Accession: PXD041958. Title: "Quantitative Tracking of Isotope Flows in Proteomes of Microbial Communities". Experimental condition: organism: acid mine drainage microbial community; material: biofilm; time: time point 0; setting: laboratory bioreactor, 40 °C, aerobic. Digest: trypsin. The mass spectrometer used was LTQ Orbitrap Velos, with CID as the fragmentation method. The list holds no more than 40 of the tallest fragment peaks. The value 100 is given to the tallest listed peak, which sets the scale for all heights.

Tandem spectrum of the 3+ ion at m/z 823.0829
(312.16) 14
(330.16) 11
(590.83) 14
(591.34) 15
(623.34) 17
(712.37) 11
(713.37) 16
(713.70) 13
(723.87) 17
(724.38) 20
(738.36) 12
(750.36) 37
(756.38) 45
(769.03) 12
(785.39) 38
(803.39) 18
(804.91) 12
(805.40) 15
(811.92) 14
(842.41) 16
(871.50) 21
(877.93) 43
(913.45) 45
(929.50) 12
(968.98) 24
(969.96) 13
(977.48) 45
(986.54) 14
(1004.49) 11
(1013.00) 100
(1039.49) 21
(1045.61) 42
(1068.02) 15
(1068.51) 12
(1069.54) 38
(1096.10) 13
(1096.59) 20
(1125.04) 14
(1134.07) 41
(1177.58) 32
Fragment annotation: 1013.00: y18^2; 756.38: y20^3; 913.45: y16^2; 977.48: y17^2; 877.93: y15^2; 1134.07: y20^2; 1069.54: y19^2; 785.39: y21^3; 1177.58: y21^2; 623.34: y5; 842.41: y14^2; 591.34: y10^2 M+1; 312.16: b3-H2O; 590.83: y10^2; 738.36: y6; 330.16: b3; 712.37: y12^2; 1004.49: y18-NH3^2
Likeliest peptide: ISEIAQAAMEQDKSVKDFISEK, very high
Elemental formula: C106H175N27O38S | Matched intensity: 58% | Bonds covered: 12 of 21